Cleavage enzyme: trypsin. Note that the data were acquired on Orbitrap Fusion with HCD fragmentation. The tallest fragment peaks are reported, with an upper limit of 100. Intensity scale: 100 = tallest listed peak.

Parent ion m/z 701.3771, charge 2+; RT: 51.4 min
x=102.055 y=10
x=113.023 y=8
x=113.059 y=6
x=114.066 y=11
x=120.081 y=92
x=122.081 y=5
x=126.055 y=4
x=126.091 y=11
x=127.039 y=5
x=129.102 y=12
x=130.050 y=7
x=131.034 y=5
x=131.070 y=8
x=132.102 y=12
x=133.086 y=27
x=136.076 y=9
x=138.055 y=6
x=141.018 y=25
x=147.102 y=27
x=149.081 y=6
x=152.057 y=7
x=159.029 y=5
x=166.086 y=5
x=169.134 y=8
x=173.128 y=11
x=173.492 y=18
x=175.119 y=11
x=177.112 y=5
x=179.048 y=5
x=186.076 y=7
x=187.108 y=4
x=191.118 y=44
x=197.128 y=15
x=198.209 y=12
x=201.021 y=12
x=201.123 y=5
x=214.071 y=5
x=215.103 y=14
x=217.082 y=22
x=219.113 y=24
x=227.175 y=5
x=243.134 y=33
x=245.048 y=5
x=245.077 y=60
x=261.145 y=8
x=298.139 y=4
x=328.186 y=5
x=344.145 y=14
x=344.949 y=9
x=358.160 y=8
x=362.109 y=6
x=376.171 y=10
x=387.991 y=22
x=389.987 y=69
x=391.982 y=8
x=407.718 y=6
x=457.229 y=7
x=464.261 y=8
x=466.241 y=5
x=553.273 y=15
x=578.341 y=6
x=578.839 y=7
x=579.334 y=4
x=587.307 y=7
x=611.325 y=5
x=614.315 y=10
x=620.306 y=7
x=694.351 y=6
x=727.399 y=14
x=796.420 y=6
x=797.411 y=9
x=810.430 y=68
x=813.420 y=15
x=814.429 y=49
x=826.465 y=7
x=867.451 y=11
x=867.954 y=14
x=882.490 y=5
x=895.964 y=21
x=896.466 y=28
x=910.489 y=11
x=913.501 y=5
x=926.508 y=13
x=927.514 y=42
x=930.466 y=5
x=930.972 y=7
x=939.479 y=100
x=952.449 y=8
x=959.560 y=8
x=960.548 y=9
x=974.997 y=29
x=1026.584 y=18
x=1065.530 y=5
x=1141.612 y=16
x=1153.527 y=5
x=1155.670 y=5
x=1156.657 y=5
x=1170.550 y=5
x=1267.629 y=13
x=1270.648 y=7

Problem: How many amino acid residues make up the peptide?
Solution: It contains 12 residues.

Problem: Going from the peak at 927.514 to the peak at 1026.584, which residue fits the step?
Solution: A gap of 99.070 fits valine (V), residue mass 99.068.

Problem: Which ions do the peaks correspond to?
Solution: y(1) +I (132.102), y(2) +E (261.145), y(3) +D (376.171), b(2) +SL (201.123), b(5) +KEE (587.307), b(7) +NL (814.429), b(7)++ (407.718), b(8) +L (927.514), b(8)++ (464.261), b(9) +V (1026.584), b(10) +D (1141.612), b(11) +E (1270.648), y(2)-H2O (243.134), y(3)-H2O (358.160), y(4)-H2O (457.229), b(7)-H2O (796.420), b(7)-NH3 (797.411), b(8)-NH3 (910.489), a(2) (173.128), immonium E (102.055)

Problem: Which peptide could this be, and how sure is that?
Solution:
1. SLKEENLLVDEI (prob. 99%)

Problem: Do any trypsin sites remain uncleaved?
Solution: 1 missed, following K3.

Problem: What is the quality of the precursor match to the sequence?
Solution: With a calculated m/z of 701.3772, the error comes to -0.2 ppm.

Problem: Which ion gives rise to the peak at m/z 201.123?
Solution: m/z 201.123: b(2), the first 2 residues (SL), charge 1+.